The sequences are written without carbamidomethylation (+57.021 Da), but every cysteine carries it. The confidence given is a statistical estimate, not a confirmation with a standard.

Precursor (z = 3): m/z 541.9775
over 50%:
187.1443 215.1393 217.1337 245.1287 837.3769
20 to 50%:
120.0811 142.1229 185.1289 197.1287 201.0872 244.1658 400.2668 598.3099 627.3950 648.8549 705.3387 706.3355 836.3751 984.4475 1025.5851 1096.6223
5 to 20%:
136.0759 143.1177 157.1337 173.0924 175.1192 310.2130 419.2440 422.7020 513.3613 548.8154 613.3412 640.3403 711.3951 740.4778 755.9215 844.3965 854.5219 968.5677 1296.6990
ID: ITIAEAGNNLNIRPK (99%)
Calculated monoisotopic mass: 1622.9104 Da
Explained intensity: 50%
Bonds covered: 12 of 14
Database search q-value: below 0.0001
Protein: Molybdopterin molybdenumtransferase (Pden_2141, A1B3Y9)
Location: 115-129
Protein's organism: Paracoccus denitrificans
Measured neutral mass: 1622.911 Da
Order not shown by the fragments: N11-I12, P14-K15
Marked peaks: a2 187.1443, b2 215.1393, y5 627.3950, y12^2 648.8549, y9 1025.5851, y2 244.1658, internal IA 185.1289, y3 400.2668, internal AE 201.0872, b2-H2O 197.1287, y10 1096.6223, internal IA-CO 157.1337, y10^2 548.8154, internal AE-CO 173.0924, b3-H2O 310.2130, y6 740.4778, y11^2 613.3412, y7 854.5219, y14^2 755.9215, y12-NH3^2 640.3403, y8 968.5677, y12 1296.6990

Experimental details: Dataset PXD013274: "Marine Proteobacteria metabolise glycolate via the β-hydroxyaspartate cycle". organism=Paracoccus denitrificans PD1222. Sample details: strain: PD1222; material: cells; time: mid-exponential phase; extract: SDS lysate, tryptic peptides (SP3). Protein digestion was performed with trypsin. Source instrument: Q Exactive.